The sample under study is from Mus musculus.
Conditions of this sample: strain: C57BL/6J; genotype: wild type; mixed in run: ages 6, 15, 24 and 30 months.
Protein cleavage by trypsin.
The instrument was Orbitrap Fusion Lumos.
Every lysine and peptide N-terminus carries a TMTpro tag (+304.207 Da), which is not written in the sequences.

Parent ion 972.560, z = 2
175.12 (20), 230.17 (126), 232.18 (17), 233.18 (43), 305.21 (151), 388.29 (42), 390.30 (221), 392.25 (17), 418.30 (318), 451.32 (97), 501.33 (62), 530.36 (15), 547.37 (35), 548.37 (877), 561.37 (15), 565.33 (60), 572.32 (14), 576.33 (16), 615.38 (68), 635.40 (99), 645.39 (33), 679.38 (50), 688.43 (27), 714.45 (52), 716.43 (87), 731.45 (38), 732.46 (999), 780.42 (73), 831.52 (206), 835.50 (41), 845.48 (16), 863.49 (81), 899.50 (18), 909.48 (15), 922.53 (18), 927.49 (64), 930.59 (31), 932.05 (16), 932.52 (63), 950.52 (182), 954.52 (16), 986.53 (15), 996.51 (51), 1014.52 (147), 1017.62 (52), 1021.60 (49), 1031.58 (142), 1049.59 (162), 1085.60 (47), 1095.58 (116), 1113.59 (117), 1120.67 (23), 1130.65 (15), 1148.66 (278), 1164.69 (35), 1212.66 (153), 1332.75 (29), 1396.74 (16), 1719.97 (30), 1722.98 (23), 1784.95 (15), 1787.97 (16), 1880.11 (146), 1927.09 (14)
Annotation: {"y1 +K": 451.32, "y2 +P": 548.37, "y3 +S": 635.40, "y4 +P": 732.46, "y5 +V": 831.52, "y6 +V": 930.59, "y7 +S": 1017.62, "y8 +F": 1164.69, "b1 +I": 418.30, "b2 +M(+15.99)": 565.33, "b3 +N": 679.38, "b4 +T": 780.42, "b5 +F": 927.49, "b6 +S": 1014.52, "b7 +V": 1113.59, "b8 +V": 1212.66, "b10 +PS": 1396.74, "y2-H2O": 530.36, "y4-H2O": 714.45, "b2-CH4SO": 501.33, "b3-CH4SO": 615.38, "b4-CH4SO": 716.43, "b5-CH4SO": 863.49, "b5-H2O": 909.48, "b6-CH4SO": 950.52, "b6-H2O": 996.51, "b7-CH4SO": 1049.59, "b7-H2O": 1095.58, "b8-CH4SO": 1148.66, "b10-CH4SO": 1332.75, "a1": 390.30, "a5": 899.50, "a6": 986.53, "a7": 1085.60, "intact tag": 305.21}
Ranking:
#1 IM(+15.99)NTFSVVPSPK (0.99)
Modified residues: oxidation on M2; Monoisotopic mass: 1943.1047 Da; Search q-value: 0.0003; Order not shown by the fragments: none